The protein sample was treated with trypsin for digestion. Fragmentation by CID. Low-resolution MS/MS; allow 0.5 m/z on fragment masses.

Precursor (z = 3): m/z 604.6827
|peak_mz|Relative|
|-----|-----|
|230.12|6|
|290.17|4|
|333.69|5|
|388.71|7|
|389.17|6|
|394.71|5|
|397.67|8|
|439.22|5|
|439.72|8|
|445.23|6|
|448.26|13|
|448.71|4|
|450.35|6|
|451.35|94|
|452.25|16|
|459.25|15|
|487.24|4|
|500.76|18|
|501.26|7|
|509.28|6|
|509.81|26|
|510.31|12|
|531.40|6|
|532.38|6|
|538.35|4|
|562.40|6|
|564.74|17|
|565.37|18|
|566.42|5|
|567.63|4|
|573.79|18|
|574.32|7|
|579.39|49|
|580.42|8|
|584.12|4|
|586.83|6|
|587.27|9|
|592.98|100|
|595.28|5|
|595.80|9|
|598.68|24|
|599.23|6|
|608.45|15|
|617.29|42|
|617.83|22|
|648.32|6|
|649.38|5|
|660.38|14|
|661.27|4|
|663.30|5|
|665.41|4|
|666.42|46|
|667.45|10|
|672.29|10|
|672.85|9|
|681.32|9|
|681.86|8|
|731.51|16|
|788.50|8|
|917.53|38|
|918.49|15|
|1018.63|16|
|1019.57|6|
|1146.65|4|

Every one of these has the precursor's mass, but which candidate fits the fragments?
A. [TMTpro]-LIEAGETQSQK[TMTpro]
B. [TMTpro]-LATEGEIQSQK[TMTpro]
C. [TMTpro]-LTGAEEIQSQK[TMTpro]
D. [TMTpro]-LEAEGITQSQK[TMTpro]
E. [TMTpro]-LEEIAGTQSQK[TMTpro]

A = [TMTpro]-LIEAGETQSQK[TMTpro]. Ion matches (b and y): 14 for A, 8 for B, 8 for C, 10 for D and 10 for E.

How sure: almost certain, 99%
Ion assignments: y1 (451.35), y2 (579.39), y3 (666.42), b9++ (617.29), b6 (917.53), b7++ (509.81), precursor-H2O+++ (598.68), b8++ (573.79), b7-H2O++ (500.76), b8-H2O++ (564.74), b7 (1018.63), b4 (731.51), y1 isotope (452.25), b9-H2O++ (608.45), b6++ (459.25), b6 isotope (918.49), b3 (660.38), y5++ (448.26), y3 isotope (667.45), b10-H2O++ (672.29), b10++ (681.32), y2 isotope (580.42), b5 (788.50), b7 isotope (1019.57), y7-H2O++ (532.38), b6-H2O++ (450.35), y3-H2O (648.32), b2 (531.40), y2-NH3 (562.40), b5++ (394.71), y5-H2O++ (439.22), y3++ (333.69), b8 (1146.65), y2++ (290.17), b3 isotope (661.27)